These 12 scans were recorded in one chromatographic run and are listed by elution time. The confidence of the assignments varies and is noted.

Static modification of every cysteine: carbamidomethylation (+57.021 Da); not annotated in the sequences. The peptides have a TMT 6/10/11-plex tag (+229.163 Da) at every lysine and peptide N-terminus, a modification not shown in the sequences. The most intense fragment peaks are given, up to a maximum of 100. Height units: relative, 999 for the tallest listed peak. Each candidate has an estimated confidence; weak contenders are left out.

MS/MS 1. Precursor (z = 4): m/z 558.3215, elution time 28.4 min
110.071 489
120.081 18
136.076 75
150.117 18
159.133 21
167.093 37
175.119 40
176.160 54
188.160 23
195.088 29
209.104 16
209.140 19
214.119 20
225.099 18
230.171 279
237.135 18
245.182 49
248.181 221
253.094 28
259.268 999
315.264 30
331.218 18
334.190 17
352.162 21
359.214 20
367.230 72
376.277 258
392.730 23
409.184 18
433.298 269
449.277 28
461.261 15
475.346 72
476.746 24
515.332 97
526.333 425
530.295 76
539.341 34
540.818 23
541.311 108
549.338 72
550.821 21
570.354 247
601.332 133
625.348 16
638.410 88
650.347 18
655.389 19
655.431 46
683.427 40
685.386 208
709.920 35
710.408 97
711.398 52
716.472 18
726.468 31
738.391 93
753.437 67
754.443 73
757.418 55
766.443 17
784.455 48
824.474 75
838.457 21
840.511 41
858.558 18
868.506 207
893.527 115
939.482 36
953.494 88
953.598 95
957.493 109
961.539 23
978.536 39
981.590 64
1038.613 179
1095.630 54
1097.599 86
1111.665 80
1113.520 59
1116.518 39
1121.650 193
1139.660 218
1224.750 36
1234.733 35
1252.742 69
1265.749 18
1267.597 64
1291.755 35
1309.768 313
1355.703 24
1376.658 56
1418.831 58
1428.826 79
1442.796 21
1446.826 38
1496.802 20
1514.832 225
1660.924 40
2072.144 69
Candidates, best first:
- IRPPVVTIM(ox)GHVDHGK (confidence 75%)
- something else (confidence 25%)
Observed mass: 2229.257 Da
Assigned peaks: 110.071 -> imm(H), 230.171 -> cleaved tag, 315.264 -> a1, 334.190 -> y4-H2O²⁺, 352.162 -> int. HVD, 376.277 -> y1, 392.730 -> y5²⁺, 409.184 -> int. GHVD, 433.298 -> y2, 461.261 -> y6²⁺, 570.354 -> y3, 685.386 -> y4, 766.443 -> y5-H2O, 784.455 -> y5, 978.536 -> y7, 1428.826 -> b11-H2O

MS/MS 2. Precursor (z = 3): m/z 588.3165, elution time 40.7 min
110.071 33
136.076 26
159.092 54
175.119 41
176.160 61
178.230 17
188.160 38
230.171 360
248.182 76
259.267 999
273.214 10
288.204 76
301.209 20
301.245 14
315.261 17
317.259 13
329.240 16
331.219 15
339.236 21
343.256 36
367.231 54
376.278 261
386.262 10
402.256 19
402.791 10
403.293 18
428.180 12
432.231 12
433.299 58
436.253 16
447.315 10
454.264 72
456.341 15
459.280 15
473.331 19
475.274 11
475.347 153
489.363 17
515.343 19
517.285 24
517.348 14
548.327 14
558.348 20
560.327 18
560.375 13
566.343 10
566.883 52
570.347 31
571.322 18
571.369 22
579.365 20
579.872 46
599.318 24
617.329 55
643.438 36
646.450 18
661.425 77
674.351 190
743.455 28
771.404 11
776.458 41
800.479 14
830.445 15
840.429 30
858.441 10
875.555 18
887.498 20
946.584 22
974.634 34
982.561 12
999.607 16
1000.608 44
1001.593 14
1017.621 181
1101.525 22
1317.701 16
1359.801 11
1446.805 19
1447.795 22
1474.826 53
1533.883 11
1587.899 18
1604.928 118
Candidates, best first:
- HSYGPSQDWVK picked at isotope +1 (confidence 99%)
Mods: only the fixed ones; Share of listed intensity explained: 37%; Bonds covered: 10 of 10; Protein match: GTP pyrophosphokinase (relA, O54408); Observed mass: 1761.928 Da (M+1 peak)
Assigned peaks: 110.071 -> imm(H), 136.076 -> imm(Y), 159.092 -> imm(W), 230.171 -> cleaved tag, 331.219 -> y3²⁺, 339.236 -> a1, 367.231 -> b1, 376.278 -> y1, 428.180 -> int. PSQD, 436.253 -> b2-H2O, 454.264 -> b2, 475.347 -> y2, 599.318 -> b3-H2O, 617.329 -> b3, 661.425 -> y3, 674.351 -> b4, 771.404 -> b5, 776.458 -> y4, 830.445 -> a6, 840.429 -> b6-H2O, 858.441 -> b6, 887.498 -> y5-NH3, 1101.525 -> b8

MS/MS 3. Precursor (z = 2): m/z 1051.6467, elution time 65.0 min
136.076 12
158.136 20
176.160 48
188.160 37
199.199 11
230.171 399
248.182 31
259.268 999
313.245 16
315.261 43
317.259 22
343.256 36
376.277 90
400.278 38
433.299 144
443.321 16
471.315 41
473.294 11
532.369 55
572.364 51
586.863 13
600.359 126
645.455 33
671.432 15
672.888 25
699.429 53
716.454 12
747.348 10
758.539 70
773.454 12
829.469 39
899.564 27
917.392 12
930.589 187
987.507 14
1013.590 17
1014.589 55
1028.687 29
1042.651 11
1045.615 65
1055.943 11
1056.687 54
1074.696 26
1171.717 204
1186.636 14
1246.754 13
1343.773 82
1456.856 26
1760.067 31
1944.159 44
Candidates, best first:
- IGAEVKDGDLLVGK picked at isotope +1 (confidence 99%)
Mods: only the fixed ones; Share of listed intensity explained: 54%; Bonds covered: 12 of 13; Protein match: DNA-directed RNA polymerase subunit beta (rpoB, P37870); Observed mass: 2101.279 Da (M+1 peak)
Assigned peaks: 230.171 -> cleaved tag, 315.261 -> a1, 343.256 -> b1, 376.277 -> y1, 400.278 -> b2, 433.299 -> y2, 443.321 -> a3, 471.315 -> b3, 532.369 -> y3, 572.364 -> a4, 600.359 -> b4, 645.455 -> y4, 671.432 -> a5, 699.429 -> b5, 758.539 -> y5, 930.589 -> y7, 1028.687 -> a6, 1045.615 -> y8, 1056.687 -> b6, 1171.717 -> b7, 1343.773 -> b9, 1456.856 -> b10

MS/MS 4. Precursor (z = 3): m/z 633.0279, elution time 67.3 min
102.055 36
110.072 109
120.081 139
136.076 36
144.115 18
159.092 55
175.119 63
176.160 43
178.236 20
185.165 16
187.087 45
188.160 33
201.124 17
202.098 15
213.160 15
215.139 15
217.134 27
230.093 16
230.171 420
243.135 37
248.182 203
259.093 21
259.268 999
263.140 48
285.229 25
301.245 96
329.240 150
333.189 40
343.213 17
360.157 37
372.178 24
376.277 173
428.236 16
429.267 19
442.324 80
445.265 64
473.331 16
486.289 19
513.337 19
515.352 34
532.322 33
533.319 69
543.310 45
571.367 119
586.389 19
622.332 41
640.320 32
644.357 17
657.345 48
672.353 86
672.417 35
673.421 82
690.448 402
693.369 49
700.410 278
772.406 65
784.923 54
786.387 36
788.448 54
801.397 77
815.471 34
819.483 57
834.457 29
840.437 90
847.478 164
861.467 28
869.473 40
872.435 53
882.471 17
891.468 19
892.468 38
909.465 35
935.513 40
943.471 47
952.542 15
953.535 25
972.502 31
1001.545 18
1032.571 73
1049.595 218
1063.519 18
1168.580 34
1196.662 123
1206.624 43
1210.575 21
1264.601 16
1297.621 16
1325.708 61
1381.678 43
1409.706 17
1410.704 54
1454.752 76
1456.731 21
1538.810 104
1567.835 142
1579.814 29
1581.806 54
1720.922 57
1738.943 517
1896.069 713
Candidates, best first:
- VIEEFPFDSARK picked at isotope +1 (confidence 99%)
Mods: only the fixed ones; Share of listed intensity explained: 48%; Bonds covered: 8 of 11; Protein match: Calcium-transporting ATPase (yloB, O34431); Observed mass: 1896.062 Da (M+1 peak)
Assigned peaks: 102.055 -> imm(E), 120.081 -> imm(F), 230.171 -> cleaved tag, 301.245 -> a1, 329.240 -> b1, 360.157 -> int. PFD, 372.178 -> int. IEE, 376.277 -> y1, 442.324 -> b2, 515.352 -> y2-NH3, 571.367 -> b3, 586.389 -> y3-NH3, 672.417 -> a4, 673.421 -> y4-NH3, 690.448 -> y4, 700.410 -> b4, 788.448 -> y5-NH3, 819.483 -> a5, 847.478 -> b5, 935.513 -> y6-NH3, 952.542 -> y6, 1032.571 -> y7-NH3, 1049.595 -> y7, 1196.662 -> y8, 1206.624 -> b8, 1325.708 -> y9, 1454.752 -> y10, 1567.835 -> y11, 1896.069 -> precursor

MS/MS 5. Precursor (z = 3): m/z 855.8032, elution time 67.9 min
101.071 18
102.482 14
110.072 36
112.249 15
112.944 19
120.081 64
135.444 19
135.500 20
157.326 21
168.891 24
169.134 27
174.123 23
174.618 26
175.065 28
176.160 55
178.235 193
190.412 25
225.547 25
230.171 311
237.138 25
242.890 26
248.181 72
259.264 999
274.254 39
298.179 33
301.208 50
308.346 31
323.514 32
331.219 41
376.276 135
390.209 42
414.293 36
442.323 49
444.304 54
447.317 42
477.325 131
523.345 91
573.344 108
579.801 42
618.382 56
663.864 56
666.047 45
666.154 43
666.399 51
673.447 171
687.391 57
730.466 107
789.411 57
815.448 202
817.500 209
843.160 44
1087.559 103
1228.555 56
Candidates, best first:
- TIENQSGQATIEFVSGPVTK picked at isotope +1 (confidence 99%)
Mods: only the fixed ones; Share of listed intensity explained: 41%; Bonds covered: 11 of 19; Protein match: Uncharacterized protein YojN (yojN, O31850); Observed mass: 2564.388 Da (M+1 peak)
Assigned peaks: 101.071 -> imm(Q), 120.081 -> imm(F), 230.171 -> cleaved tag, 298.179 -> int. PVT, 331.219 -> b1, 376.276 -> y1, 444.304 -> b2, 477.325 -> y2, 573.344 -> b3, 673.447 -> y4, 687.391 -> b4, 730.466 -> y5, 815.448 -> b5, 817.500 -> y6, 1087.559 -> b8

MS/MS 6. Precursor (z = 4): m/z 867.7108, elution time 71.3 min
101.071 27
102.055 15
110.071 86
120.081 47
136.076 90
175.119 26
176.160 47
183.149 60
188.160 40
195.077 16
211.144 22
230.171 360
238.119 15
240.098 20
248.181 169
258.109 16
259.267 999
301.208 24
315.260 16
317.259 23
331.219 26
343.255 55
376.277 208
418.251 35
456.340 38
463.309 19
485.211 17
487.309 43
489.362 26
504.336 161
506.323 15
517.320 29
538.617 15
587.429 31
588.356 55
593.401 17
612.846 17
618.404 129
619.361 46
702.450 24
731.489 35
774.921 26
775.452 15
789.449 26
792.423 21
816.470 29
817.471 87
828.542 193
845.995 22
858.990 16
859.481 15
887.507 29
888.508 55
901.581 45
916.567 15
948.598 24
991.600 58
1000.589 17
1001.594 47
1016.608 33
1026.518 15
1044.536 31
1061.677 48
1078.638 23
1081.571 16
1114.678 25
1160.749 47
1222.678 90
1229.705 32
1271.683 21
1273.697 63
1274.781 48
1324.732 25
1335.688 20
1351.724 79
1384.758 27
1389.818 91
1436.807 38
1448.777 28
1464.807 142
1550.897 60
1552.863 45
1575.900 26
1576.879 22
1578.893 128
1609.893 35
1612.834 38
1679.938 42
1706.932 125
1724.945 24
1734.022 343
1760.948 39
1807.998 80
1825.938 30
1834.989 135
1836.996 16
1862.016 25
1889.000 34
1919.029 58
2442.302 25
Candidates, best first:
- LIHSSSRPDELIEQM(ox)QNYSYPILEK picked at isotope +3 (confidence 90%)
- LIHSSSRPDELIEQM(ox)QN(deam)YSYPILEK picked at isotope +2 (confidence 5%)
Mods: oxidation on M15; Share of listed intensity explained: 34%; Bonds covered: 15 of 24; Protein match: LOG family protein YvdD (yvdD, O06986); Observed mass: 3466.814 Da (M+3 peak)
Assigned peaks, assuming the first: 101.071 -> imm(Q), 102.055 -> imm(E), 110.071 -> imm(H), 136.076 -> imm(Y), 230.171 -> cleaved tag, 315.260 -> a1, 343.255 -> b1, 376.277 -> y1, 456.340 -> b2, 487.309 -> y2-H2O, 593.401 -> b3, 612.846 -> y8-NH3²⁺, 618.404 -> y3, 731.489 -> y4, 789.449 -> b12²⁺, 828.542 -> y5, 991.600 -> y6, 1078.638 -> y7, 1222.678 -> b9, 1351.724 -> b10, 1436.807 -> a11, 1464.807 -> b11, 1612.834 -> y11-H2O, 1706.932 -> b13, 1834.989 -> b14

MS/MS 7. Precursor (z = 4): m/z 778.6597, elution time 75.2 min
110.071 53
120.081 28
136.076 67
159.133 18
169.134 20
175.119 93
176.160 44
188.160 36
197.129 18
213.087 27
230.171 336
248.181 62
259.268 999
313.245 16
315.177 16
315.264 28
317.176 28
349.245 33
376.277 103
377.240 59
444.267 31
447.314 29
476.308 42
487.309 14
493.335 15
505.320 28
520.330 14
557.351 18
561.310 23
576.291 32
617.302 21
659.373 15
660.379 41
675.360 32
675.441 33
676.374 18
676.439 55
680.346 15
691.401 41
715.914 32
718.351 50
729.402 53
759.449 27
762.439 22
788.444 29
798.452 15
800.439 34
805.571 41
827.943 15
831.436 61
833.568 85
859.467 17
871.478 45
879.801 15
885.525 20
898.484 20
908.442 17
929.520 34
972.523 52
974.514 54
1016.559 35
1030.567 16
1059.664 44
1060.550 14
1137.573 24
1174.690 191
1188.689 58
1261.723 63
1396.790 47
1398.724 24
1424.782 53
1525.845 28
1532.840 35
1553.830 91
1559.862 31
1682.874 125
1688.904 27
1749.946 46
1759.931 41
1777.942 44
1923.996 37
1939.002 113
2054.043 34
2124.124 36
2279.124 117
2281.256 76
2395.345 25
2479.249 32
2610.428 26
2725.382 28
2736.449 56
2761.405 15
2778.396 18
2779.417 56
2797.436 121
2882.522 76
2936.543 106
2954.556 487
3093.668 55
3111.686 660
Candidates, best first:
- ETTVVWDKDTGSPVYN(deam)AIVWQSR picked at isotope +1 (confidence 90%)
Mods: deamidation on N16; Share of listed intensity explained: 14%; Bonds covered: 12 of 22; Protein match: Glycerol kinase (glpK, P18157); Observed mass: 3110.610 Da (M+1 peak)
Assigned peaks: 136.076 -> imm(Y), 175.119 -> y1, 230.171 -> cleaved tag, 561.310 -> b3, 576.291 -> y4, 660.379 -> b4, 675.360 -> y5, 759.449 -> b5, 788.444 -> y6, 974.514 -> y8, 1060.550 -> b7, 1137.573 -> y9, 1532.840 -> b9, 1749.946 -> a12, 1759.931 -> b12-H2O, 1777.942 -> b12

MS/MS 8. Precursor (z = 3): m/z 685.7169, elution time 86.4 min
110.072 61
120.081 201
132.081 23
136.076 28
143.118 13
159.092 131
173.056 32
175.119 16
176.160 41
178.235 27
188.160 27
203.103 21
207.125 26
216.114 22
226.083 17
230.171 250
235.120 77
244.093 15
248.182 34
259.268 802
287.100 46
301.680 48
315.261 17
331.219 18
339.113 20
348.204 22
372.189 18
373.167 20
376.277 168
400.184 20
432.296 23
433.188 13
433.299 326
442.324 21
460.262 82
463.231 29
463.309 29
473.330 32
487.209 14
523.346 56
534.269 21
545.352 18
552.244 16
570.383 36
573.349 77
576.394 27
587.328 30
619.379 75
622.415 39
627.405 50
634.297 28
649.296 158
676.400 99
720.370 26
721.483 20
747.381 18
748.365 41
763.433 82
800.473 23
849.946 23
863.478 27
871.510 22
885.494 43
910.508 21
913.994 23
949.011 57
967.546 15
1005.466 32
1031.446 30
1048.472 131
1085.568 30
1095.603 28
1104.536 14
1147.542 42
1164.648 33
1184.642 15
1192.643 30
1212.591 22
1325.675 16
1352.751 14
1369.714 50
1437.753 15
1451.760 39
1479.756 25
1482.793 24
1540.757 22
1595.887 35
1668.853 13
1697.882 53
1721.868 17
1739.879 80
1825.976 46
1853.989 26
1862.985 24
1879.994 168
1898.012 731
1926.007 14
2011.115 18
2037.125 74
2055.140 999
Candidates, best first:
- TELINAVAEASELSK + a sodium ion in place of a proton (+21.982 Da) (site open) (confidence 40%)
- something else (confidence 60%)
Observed mass: 2054.129 Da
Assigned peaks: 230.171 -> cleaved tag, 331.219 -> b1, 376.277 -> y1, 460.262 -> b2, 463.309 -> y2, 545.352 -> a3, 573.349 -> b3, 576.394 -> y3, 800.473 -> b5, 871.510 -> b6, 885.494 -> y6, 1085.568 -> y8, 1184.642 -> y9, 1369.714 -> y11, 1451.760 -> a12, 1479.756 -> b12, 1482.793 -> y12, 1595.887 -> y13, 2055.140 -> precursor

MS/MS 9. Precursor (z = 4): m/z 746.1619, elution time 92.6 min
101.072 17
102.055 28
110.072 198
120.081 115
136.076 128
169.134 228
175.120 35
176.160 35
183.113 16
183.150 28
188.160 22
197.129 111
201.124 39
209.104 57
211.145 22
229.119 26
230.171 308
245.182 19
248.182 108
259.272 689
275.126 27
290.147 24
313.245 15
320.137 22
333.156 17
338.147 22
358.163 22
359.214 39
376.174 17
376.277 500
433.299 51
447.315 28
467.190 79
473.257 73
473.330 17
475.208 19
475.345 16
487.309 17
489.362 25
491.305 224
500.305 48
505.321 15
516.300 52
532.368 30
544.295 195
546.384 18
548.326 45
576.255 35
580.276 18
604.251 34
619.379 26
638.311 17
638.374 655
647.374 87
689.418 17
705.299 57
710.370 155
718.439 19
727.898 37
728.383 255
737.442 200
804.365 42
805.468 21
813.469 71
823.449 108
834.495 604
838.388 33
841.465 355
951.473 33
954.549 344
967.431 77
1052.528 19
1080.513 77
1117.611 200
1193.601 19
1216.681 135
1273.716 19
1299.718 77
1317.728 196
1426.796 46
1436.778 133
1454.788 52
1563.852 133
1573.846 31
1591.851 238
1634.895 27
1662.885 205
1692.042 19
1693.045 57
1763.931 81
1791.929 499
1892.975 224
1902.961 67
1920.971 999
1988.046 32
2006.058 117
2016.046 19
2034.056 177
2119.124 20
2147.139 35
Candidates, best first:
- ENAPSILYVTHHAEEILPVFDK picked at isotope +1 (confidence 99%)
Mods: only the fixed ones; Share of listed intensity explained: 81%; Bonds covered: 20 of 21; Protein match: Uncharacterized ABC transporter ATP-binding protein YlmA (ylmA, O31723); Observed mass: 2980.618 Da (M+1 peak)
Assigned peaks: 102.055 -> imm(E), 110.072 -> imm(H), 120.081 -> imm(F), 136.076 -> imm(Y), 169.134 -> int. PV-CO, 183.113 -> int. SI-H2O, 183.150 -> int. LP-CO, 197.129 -> int. PV, 201.124 -> int. SI, 209.104 -> int. HA, 211.145 -> int. LP, 230.171 -> cleaved tag, 275.126 -> int. HH, 320.137 -> int. HAE-H2O, 338.147 -> int. HAE, 358.163 -> int. THH-H2O, 359.214 -> b1, 376.174 -> int. THH, 376.277 -> y1, 467.190 -> int. HAEE, 473.257 -> b2, 475.208 -> int. HHAE, 491.305 -> y2, 516.300 -> a3, 544.295 -> b3, 638.374 -> y3, 710.370 -> b5-H2O, 727.898 -> b11²⁺, 728.383 -> b5, 737.442 -> y4, 813.469 -> a6, 823.449 -> b6-H2O, 834.495 -> y5, 841.465 -> b6, 954.549 -> b7, 1117.611 -> b8, 1216.681 -> b9, 1299.718 -> b10-H2O, 1317.728 -> b10, 1426.796 -> a11, 1436.778 -> b11-H2O, 1454.788 -> b11, 1563.852 -> a12, 1573.846 -> b12-H2O, 1591.851 -> b12, 1634.895 -> a13, 1662.885 -> b13, 1763.931 -> a14, 1791.929 -> b14, 1892.975 -> a15, 1902.961 -> b15-H2O, 1920.971 -> b15, 2006.058 -> a16, 2016.046 -> b16-H2O, 2034.056 -> b16, 2147.139 -> b17

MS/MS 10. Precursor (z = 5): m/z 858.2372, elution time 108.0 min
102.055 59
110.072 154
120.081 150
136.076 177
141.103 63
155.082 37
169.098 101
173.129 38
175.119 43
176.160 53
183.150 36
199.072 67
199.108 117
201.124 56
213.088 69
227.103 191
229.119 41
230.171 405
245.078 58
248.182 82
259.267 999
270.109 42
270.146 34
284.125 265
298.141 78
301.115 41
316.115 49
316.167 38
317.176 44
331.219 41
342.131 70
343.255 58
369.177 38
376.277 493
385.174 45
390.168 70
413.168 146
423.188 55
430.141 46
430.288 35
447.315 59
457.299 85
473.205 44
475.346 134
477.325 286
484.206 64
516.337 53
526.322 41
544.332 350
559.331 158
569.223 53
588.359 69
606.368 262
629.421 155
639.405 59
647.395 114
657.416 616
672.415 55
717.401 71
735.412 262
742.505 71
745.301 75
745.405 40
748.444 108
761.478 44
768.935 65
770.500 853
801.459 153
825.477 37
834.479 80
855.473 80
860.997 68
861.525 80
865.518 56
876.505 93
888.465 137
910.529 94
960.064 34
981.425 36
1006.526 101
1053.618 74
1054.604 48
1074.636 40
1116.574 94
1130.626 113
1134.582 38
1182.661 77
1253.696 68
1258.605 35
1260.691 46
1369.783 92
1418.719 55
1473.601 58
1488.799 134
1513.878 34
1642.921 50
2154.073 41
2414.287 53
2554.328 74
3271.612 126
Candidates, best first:
- LNSLLPADEAPEYTEGYEGFYHLLSIQGDVEETK picked at isotope +1 (confidence 90%)
Mods: only the fixed ones; Share of listed intensity explained: 59%; Bonds covered: 15 of 33; Protein match: Peptidase T (pepT, P55179); Observed mass: 4286.150 Da (M+1 peak)
Assigned peaks: 102.055 -> imm(E), 110.072 -> imm(H), 120.081 -> imm(F), 136.076 -> imm(Y), 141.103 -> int. PA-CO, 169.098 -> int. PA, 173.129 -> int. SL-CO, 199.108 -> int. PE-CO, 201.124 -> int. SL, 227.103 -> int. PE, 229.119 -> int. VE, 230.171 -> cleaved tag, 245.078 -> int. DE, 284.125 -> int. PAD, 298.141 -> int. EAP, 301.115 -> int. QGD, 316.115 -> int. ADE, 343.255 -> b1, 376.277 -> y1, 390.168 -> int. PEY, 413.168 -> int. PADE, 457.299 -> b2, 477.325 -> y2, 484.206 -> int. PADEA, 516.337 -> a3, 526.322 -> b3-H2O, 544.332 -> b3, 588.359 -> y3-H2O, 606.368 -> y3, 629.421 -> a4, 639.405 -> b4-H2O, 657.416 -> b4, 717.401 -> y4-H2O, 735.412 -> y4, 742.505 -> a5, 770.500 -> b5, 834.479 -> y5, 1006.526 -> y7, 1053.618 -> b8, 1116.574 -> y8-H2O, 1134.582 -> y8, 1182.661 -> b9, 1253.696 -> b10

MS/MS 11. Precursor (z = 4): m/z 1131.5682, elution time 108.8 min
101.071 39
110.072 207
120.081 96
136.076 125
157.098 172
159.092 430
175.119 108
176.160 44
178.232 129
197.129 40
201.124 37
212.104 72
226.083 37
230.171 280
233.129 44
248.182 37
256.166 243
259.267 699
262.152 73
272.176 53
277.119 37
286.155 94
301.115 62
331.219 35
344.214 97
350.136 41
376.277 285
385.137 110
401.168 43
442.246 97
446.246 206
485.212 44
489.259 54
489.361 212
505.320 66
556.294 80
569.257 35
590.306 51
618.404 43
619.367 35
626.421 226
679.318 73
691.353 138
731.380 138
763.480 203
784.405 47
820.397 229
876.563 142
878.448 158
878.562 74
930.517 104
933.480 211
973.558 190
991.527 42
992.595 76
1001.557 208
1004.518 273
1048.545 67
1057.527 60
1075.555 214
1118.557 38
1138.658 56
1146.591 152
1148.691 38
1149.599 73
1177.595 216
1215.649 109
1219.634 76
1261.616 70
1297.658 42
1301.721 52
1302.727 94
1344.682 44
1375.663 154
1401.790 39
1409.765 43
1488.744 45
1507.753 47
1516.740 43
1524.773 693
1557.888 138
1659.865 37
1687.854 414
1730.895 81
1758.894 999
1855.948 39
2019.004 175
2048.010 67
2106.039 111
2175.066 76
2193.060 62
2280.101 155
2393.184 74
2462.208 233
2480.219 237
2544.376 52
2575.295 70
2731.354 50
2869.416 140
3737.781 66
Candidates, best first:
- TN(deam)GVEFLGEPNQM(ox)EWGTFVQFKDEDGNVFLLKE picked at isotope +1 (confidence 45%)
- TN(deam)GVEFLGEPN(deam)QM(ox)EWGTFVQFKDEDGNVFLLKE (confidence 30%)
- TN(deam)GVEFLGEPNQ(deam)M(ox)EWGTFVQFKDEDGNVFLLKE (confidence 10%)
- something else (confidence 15%)
Protein match: Uncharacterized protein YetH (yetH, O31535); Observed mass: 4522.244 Da (M+1 peak)
Assigned peaks, assuming the first: 101.071 -> imm(Q), 120.081 -> imm(F), 159.092 -> imm(W), 230.171 -> cleaved tag, 331.219 -> b1, 446.246 -> b2, 505.320 -> y2, 618.404 -> y3, 731.380 -> b5, 878.448 -> b6, 878.562 -> y5, 991.527 -> b7, 1048.545 -> b8, 1148.691 -> y8, 1149.599 -> a9, 1177.595 -> b9, 1516.740 -> b12, 2544.376 -> y18

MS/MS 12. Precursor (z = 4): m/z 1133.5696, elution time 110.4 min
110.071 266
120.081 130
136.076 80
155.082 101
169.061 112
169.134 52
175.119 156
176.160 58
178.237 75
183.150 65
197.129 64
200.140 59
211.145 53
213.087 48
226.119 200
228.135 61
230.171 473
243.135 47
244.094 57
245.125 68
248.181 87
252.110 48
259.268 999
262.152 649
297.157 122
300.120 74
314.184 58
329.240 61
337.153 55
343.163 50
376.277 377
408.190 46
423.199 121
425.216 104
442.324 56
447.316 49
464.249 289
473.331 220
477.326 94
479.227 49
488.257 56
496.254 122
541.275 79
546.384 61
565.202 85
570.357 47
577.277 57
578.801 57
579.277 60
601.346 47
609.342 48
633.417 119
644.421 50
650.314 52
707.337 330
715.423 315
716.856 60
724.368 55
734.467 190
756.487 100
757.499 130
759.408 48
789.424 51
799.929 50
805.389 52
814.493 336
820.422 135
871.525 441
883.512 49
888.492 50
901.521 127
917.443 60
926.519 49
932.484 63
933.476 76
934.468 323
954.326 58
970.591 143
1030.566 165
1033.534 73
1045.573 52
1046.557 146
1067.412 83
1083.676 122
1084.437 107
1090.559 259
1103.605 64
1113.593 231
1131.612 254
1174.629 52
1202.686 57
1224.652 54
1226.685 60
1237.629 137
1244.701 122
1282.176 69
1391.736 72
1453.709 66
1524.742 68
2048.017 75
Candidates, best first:
- VLGTDM(ox)SETLMVGDNYATDIMAGINAGMDTLLVHTGVTK picked at isotope +2 (confidence 25%)
- VLGTDMSETLMVGDN(deam)YATDIM(ox)AGINAGMDTLLVHTGVTK picked at isotope +1 (confidence 15%)
- VLGTDMSETLM(ox)VGDNYATDIMAGINAGMDTLLVHTGVTK picked at isotope +2 (confidence 15%)
- VLGTDMSETLMVGDNYATDIM(ox)AGIN(deam)AGMDTLLVHTGVTK picked at isotope +1 (confidence 15%)
- something else (confidence 30%)
Observed mass: 4530.249 Da (M+2 peak)
Assigned peaks, assuming the first: 110.071 -> imm(H), 136.076 -> imm(Y), 230.171 -> cleaved tag, 329.240 -> b1, 376.277 -> y1, 442.324 -> b2, 477.326 -> y2, 633.417 -> y4, 715.423 -> b5, 734.467 -> y5, 871.525 -> y6, 970.591 -> y7, 1083.676 -> y8

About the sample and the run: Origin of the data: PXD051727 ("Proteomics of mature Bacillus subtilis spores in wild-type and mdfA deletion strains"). Organism of origin: Bacillus subtilis PY79. Sample conditions: strain: PY79; material: mature spores; extract: high pH reversed-phase peptide fraction; fraction: 4. Digestion of the proteins employed trypsin. Analysis was carried out on Orbitrap Fusion.